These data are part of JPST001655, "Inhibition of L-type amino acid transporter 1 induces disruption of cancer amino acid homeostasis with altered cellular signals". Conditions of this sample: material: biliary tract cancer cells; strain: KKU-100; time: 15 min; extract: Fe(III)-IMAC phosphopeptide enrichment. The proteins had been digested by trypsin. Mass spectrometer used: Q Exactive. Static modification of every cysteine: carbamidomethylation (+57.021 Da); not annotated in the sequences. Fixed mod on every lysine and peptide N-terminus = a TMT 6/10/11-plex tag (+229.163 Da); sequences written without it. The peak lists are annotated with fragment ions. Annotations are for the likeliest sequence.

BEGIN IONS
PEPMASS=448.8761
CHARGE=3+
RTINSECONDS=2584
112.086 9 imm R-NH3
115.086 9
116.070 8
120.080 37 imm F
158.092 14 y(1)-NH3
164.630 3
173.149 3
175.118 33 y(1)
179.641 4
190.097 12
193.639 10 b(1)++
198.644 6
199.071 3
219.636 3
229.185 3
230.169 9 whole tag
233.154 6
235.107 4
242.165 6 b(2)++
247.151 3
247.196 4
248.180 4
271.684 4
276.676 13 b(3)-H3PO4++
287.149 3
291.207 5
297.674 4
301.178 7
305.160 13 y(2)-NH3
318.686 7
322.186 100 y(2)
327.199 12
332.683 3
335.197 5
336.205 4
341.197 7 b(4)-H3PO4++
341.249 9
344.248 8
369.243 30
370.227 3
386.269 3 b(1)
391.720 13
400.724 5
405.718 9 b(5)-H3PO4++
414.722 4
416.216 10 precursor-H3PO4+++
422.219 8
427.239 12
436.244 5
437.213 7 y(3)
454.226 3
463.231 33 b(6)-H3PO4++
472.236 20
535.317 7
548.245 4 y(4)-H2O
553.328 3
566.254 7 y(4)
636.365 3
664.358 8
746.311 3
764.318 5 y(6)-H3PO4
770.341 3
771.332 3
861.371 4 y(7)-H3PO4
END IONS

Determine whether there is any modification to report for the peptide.
Yes, this peptide has phosphorylation on S3.

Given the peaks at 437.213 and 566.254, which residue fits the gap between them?
It works out to 129.041, which fits glutamate (E) (residue mass 129.043).

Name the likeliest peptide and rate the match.
RPS[+79.9663]EEDFR
Probability: 99%

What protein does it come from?
RNA-binding protein 12B (RBM12B, Q8IXT5), residues 589 to 596.

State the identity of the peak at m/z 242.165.
Assignment for m/z 242.165: b(2)++, i.e. the first 2 residues (RP), charge 2+.

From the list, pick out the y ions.
y1, y2, y3 and y4.

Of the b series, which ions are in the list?
b1 and b2.